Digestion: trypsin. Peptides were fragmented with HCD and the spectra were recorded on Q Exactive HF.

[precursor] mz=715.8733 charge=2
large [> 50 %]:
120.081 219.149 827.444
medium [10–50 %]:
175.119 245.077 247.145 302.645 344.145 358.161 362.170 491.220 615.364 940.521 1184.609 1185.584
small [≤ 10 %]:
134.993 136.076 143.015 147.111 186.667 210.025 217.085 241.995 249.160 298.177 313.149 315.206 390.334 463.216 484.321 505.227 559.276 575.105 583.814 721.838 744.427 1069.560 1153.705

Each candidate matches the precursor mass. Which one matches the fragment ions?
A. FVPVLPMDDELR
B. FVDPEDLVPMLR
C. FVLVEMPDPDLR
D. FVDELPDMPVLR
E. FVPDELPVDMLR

D
Per candidate, the matched b and y ions number 3 for A, 6 for B, 3 for C, 10 for D and 3 for E.

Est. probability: 99%
What each peak is:
120.081 Imm-F
175.119 y1
219.149 a2
245.077 internal DE
247.145 b2
344.145 internal VDE
358.161 internal DEL
362.170 b3
463.216 a4
484.321 y4
491.220 b4
615.364 y5
827.444 y7
940.521 y8
1069.560 y9
1184.609 y10